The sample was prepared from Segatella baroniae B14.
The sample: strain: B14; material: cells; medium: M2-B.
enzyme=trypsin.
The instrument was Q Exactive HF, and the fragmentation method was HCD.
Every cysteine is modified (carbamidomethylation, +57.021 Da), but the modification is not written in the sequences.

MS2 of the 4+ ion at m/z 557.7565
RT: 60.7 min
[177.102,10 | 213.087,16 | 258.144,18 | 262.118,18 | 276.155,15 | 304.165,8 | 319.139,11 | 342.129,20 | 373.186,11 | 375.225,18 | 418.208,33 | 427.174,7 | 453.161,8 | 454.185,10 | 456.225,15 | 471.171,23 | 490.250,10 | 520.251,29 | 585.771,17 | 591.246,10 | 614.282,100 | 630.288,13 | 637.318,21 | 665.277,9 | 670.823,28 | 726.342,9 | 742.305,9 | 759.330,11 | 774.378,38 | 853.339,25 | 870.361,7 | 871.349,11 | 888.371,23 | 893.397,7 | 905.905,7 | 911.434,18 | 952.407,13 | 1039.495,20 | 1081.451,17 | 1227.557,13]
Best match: VGFNPDEEIGMGAHHFDVEK
Confidence: 99%
Mods: none
Molecular formula: C98H142N26O32S
Theoretical neutral mass: 2227.0004 Da
Precursor mass error: -1.6 ppm
Explained intensity: 82%
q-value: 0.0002
Protein match: Peptidase T (pepT, D8DUS1)
Protein's organism: Segatella baroniae
Neutral mass: 2226.997 Da
Order not fixed by the main ion series: V1-F3, P5-D6, G12-A13, E19-K20
Peak identities:
614.282,y11²⁺
774.378,y6
418.208,b4
520.251,y9²⁺
670.823,y12²⁺
888.371,b8
471.171,internal-PDEE
637.318,y5
342.129,internal-PDE
1039.495,y9
258.144,y2-H2O
911.434,y7
375.225,y3
262.118,internal-FN
585.771,y10²⁺
213.087,internal-PD
276.155,y2
456.225,y7²⁺
630.288,b6
1227.557,y11
871.349,b8-NH3
759.330,b7
319.139,internal-GFN
490.250,y4
742.305,b7-NH3
726.342,y13-H2O²⁺
304.165,b3
905.905,y16²⁺
870.361,b8-H2O